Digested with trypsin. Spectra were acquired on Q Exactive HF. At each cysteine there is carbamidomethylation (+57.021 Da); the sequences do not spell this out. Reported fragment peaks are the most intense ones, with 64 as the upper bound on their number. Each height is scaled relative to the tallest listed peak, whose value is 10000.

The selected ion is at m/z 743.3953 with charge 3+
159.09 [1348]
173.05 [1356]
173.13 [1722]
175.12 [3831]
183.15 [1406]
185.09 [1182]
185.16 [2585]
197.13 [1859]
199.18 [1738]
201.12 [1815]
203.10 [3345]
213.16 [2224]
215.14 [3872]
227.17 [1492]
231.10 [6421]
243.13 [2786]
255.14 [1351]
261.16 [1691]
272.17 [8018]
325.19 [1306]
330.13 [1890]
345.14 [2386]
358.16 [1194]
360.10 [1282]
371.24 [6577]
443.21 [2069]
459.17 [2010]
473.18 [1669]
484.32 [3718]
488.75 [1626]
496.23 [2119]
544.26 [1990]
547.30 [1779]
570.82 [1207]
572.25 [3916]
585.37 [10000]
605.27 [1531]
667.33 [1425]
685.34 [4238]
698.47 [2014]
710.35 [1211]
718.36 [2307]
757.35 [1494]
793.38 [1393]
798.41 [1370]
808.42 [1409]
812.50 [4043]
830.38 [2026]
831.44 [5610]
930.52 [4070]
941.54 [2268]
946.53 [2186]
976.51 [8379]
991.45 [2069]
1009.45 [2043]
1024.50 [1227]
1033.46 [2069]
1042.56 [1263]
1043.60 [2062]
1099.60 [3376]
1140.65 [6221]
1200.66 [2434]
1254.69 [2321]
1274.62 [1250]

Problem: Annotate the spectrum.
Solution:
y1 +R 175.12
y2 +P 272.17
y3 +V 371.24
y4 +I 484.32
y5 +T 585.37
y6 +L 698.47
y7 +N 812.50
y8 +E 941.54
y10 +GT 1099.60
y11 +T 1200.66
b2 +IE 243.13
b3 +D 358.16
b4 +D 473.18
b5 +V 572.25
b6 +L 685.34
b7 +I 798.41
y2-NH3 255.14
b6-H2O 667.33
a2 215.14
a5 544.26
internal VL-CO 185.16
internal VP 197.13
internal LI-CO 199.18
internal TE-CO 203.10
internal VL 213.16
internal LI 227.17
internal TE 231.10
internal DDV 330.13
internal TEN 345.14
internal EDD 360.10
internal EDDV 459.17

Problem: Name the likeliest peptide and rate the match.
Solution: {"IEDDVLITETGTENLTIVPR": "99%"}
Probably mixed in: QADHDLIESLMPAIQQEYK (3+, m/z 743.70): b7 793.38, y6 808.42, y8 976.51, b9 1009.45